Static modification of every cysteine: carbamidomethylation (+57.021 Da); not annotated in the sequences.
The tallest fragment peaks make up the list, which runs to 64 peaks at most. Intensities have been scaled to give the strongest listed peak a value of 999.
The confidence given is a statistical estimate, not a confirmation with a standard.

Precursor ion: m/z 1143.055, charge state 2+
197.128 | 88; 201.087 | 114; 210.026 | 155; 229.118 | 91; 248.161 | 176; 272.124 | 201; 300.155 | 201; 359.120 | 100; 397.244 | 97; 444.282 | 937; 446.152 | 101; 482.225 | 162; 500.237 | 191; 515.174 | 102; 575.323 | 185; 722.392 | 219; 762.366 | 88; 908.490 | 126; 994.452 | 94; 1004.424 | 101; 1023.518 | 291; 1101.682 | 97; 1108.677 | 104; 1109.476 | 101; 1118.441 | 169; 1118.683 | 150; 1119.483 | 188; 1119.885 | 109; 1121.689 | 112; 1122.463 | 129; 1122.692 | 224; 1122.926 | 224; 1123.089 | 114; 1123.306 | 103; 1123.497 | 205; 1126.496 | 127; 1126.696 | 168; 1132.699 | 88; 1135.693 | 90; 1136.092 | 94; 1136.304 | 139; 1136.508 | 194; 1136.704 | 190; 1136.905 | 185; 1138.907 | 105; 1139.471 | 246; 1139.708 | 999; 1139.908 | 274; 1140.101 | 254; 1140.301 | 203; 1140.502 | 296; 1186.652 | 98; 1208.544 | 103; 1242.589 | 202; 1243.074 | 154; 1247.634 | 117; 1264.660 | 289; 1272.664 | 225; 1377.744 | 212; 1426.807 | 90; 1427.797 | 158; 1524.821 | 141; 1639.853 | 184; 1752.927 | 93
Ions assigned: y2 +TK (248.161), y4 +PV (444.282), y5 +M (575.323), y6 +F (722.392), y8 +SV (908.490), y9 +D (1023.518), y11 +QI (1264.660), y12 +L (1377.744), y13 +F (1524.821), y14 +D (1639.853), y15 +L (1752.927), b3 +DEN (359.120), b4 +S (446.152), y11-NH3 (1247.634), b5-H2O (515.174), b9-NH3 (1004.424)
Peptide call: DENSSLDFLQIDSVFMPVTK
Confidence: 99%
Alternative assignments: none
Calculated mass: 2284.0933 Da
Share of listed intensity explained: 29%
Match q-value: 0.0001
Source protein: DNA-directed RNA polymerase subunit alpha (rpoA, P73297)
Position in protein: 156-175
Species: Synechocystis sp.
Observed mass: 2284.095 Da
Order not shown by the fragments: D1-N3, Q10-I11, S13-V14, P17-V18, T19-K20
Apparently also in the isolation window: EVGDLTFPLCQQYVDDILLVDTDDTCAAIK [z=3] - b2 (229.118), b7 (762.366), y9 (994.452), y10 (1109.476), y11 (1208.544)

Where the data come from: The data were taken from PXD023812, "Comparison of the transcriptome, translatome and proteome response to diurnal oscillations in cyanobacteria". Species sampled: Synechocystis sp. PCC 6803 substr. GT-I. Recorded for this sample: strain: PCC 6803 substrain GT-I; material: cells; medium: BG-11; setting: turbidostat photobioreactor, artificial day-night light regime, 7% CO2. The peptides come from proteins digested with trypsin. Run on Q Exactive HF, fragmented with HCD.